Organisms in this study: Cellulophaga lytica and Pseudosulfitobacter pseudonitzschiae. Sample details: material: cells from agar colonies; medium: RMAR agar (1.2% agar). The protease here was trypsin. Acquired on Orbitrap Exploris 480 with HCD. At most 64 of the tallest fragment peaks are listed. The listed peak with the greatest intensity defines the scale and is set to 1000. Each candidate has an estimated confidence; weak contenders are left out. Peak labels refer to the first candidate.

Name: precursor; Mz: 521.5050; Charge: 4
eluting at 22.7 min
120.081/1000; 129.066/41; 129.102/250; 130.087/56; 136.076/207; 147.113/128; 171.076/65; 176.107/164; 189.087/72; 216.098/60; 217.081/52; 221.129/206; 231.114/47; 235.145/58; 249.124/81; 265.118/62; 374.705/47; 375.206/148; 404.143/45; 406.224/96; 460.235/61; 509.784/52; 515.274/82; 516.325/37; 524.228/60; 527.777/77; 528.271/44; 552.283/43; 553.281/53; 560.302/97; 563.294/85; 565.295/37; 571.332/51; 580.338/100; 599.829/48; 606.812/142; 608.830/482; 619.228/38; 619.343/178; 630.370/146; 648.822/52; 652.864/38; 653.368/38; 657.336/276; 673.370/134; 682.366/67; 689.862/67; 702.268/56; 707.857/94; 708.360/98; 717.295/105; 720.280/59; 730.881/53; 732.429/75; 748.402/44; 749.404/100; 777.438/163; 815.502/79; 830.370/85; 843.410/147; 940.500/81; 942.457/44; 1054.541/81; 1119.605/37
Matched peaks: F immonium (120.081), y11^2 (608.830), y1-H2O (129.102), Y immonium (136.076), y12-H2O^2 (673.370), y1 (147.113), y5 (580.338), y10^2 (560.302), y11^3 (406.224), y12^2 (682.366), int(PTGMH) (524.228), b2 (216.098), b7 (720.280), y1-NH3 (130.087), b7-H2O (702.268), y9^2 (509.784), y11-H2O^2 (599.829), int(SSND) (404.143), b6 (619.228), y10 (1119.605)
Assignment: SQSSNDTFPTGMHIAAYKK (prob. 90%)
Modified residues: none | Formula: C90H139N25O30S | Calculated mass: 2081.9840 Da | Intensity explained: 45% | Backbone bonds with an ion: 8 of 18 | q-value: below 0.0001 | Taxon: Cellulophaga lytica